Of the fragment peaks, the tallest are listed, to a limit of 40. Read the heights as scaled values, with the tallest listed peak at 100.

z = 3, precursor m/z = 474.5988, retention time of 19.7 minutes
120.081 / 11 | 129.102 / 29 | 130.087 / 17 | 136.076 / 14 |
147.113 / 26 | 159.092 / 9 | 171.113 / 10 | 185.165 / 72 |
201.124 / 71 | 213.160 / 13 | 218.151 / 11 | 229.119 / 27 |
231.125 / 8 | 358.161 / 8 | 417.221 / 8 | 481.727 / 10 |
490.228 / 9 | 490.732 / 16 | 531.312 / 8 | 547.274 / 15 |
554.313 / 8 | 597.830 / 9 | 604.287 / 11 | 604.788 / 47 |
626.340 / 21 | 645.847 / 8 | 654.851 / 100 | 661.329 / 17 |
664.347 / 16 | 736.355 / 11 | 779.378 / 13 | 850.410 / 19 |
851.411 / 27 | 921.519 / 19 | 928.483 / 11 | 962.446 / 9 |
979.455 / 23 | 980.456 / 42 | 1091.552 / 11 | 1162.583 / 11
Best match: IGGSSVAERLAYAK
Chance of being right: 99%
Mass error: +5.0 ppm; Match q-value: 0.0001; Source protein: Large ribosomal subunit protein uL3 (rpl3, Q6LX10); Position in protein: 163-176; Residues whose order the peaks leave open: S5-V6, A7-Y12
Marked peaks:
y1 147.113
y2 218.151
y8 921.519
y10++ 554.313
y11++ 597.830
y12++ 626.340
y13++ 654.851
b2 171.113
y1-H2O 129.102
y1-NH3 130.087
y2-NH3 201.124
y13-H2O++ 645.847
imm. Y 136.076

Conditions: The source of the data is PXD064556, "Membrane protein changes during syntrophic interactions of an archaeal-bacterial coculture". Organisms in this study: Nitratidesulfovibrio vulgaris str. Hildenborough and Methanococcus maripaludis S2. Sample details: treatment: monoculture; material: whole cells; medium: CCMA medium, anaerobic, 37 °C; time: stationary phase. Proteolysis: trypsin. Note that the data were acquired on Orbitrap Exploris 480 with HCD fragmentation.